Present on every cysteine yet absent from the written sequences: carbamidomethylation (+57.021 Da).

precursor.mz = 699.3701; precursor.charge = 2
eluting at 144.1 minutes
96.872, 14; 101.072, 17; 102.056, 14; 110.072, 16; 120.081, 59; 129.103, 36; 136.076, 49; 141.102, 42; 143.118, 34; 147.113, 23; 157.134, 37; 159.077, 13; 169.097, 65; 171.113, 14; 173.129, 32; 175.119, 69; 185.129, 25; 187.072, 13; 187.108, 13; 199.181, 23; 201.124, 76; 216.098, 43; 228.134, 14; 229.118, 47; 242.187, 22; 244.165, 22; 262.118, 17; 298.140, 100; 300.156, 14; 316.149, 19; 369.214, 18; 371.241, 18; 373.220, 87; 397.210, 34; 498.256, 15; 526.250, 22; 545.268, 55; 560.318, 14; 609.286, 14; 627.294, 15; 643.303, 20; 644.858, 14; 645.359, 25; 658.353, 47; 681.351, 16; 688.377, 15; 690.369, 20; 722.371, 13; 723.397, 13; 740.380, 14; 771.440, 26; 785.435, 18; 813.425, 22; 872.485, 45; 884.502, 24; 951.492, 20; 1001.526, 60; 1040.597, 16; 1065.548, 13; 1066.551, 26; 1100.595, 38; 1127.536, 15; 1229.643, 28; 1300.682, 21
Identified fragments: b3 = 298.140, y3 = 373.220, internal EV-CO = 201.124, y1 = 175.119, b2 = 169.097, y9 = 1001.526, y5 = 545.268, internal EV = 229.118, y6 = 658.353, y8 = 872.485, a2 = 141.102, y10 = 1100.595, internal LG-CO = 143.118, b4 = 397.210, y11 = 1229.643, y7 = 771.440, b5 = 526.250, y12 = 1300.682, precursor-H2O++ = 690.369, a4 = 369.214, b6 = 627.294, a5 = 498.256, imm. E = 102.056, b6-H2O = 609.286, internal LG = 171.113, internal AEV = 300.156, b7 = 740.380, b7-H2O = 722.371
Peptide call: PAEVETLLGDPTR - 99%
Monoisotopic mass: 1396.7198 Da; Bond coverage: 10 of 12; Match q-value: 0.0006; Observed mass: 1396.726 Da

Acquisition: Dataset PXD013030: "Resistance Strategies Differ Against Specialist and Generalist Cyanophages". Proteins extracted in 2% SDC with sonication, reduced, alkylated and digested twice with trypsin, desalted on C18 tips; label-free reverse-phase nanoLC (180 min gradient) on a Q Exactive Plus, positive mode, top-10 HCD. Experimental condition: organism: Synechococcus; treatment: cyanophage infection. enzyme=trypsin. Fragmentation used: HCD.